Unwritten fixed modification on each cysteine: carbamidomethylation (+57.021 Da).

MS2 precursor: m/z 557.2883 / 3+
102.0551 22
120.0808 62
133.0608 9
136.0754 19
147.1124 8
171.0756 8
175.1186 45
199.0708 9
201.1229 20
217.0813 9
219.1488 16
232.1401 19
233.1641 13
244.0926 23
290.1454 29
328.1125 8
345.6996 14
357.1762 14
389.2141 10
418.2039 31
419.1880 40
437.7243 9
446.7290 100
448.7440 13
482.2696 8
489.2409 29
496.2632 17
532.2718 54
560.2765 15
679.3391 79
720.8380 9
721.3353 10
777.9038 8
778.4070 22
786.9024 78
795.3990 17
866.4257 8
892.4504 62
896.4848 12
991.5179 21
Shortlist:
1. PPRPLESDVFIEDR (0.99)
Mods: none | Chemical formula: C74H116N20O24 | Error: -2.4 ppm | From protein: Heme-binding protein 2 (HEBP2, Q9Y5Z4) | Residues: 119-132 | Protein's organism: Homo sapiens | Measured neutral mass: 1668.843 Da
Fragment ions:
| m/z | ion |
|---|---|
| 102.0551 | imm. E |
| 120.0808 | imm. F |
| 175.1186 | y1 |
| 199.0708 | int(ES-H2O) |
| 217.0813 | int(ES) |
| 290.1454 | y2 |
| 345.6996 | b6^2 |
| 389.2141 | b7^2 |
| 419.1880 | y3 |
| 437.7243 | b8-H2O^2 |
| 446.7290 | b8^2 |
| 496.2632 | b9^2 |
| 532.2718 | y4 |
| 679.3391 | y5 |
| 777.9038 | y13-H2O^2 |
| 778.4070 | y6 |
| 786.9024 | y13^2 |
| 892.4504 | b8 |
| 991.5179 | b9 |

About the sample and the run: The biological material was derived from Homo sapiens. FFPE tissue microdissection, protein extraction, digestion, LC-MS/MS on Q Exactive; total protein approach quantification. Recorded for this sample: material: colorectal tissue, microdissected cells (FFPE); clinical group: normal mucosa. Fragmentation | HCD.